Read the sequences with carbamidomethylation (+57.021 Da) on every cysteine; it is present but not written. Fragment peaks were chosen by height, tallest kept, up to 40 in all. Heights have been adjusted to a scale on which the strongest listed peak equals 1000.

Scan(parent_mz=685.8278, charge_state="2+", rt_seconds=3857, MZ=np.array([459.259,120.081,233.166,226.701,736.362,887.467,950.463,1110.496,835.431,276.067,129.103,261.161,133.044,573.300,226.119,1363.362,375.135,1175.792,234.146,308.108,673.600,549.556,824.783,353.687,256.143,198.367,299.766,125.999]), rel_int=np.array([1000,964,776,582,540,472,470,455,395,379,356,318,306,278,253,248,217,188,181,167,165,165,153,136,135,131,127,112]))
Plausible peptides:
1) LFCDVYNPQSK 90%
PTMs: only the fixed ones; Elemental formula: C61H91N15O19S; Precursor error: +5.4 ppm; Matched intensity: 73%; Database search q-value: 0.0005; Protein: CXXC-type zinc finger protein 1 (CXXC1, Q9P0U4); Residues: 529-539
Explained peaks:
imm(F)	120.081
y_1-H2O	129.103
imm(C(cam))	133.044
PQ internal	226.119
a_2	233.166
y_2	234.146
b_2	261.161
CD internal	276.067
FC internal	308.108
CDV internal	375.135
y_4	459.259
y_5	573.300
y_6	736.362
y_7	835.431
y_8	950.463
y_9	1110.496

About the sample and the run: Sampled organism(s): Homo sapiens. Recorded for this sample: strain: HEK293T; material: nuclear extract; extract: pull-down with biotinylated G4-containing core promoter DNA; treatment: vehicle (DMSO). Cleavage enzyme: trypsin. Fragmentation by HCD; spectra measured on Orbitrap Exploris 480.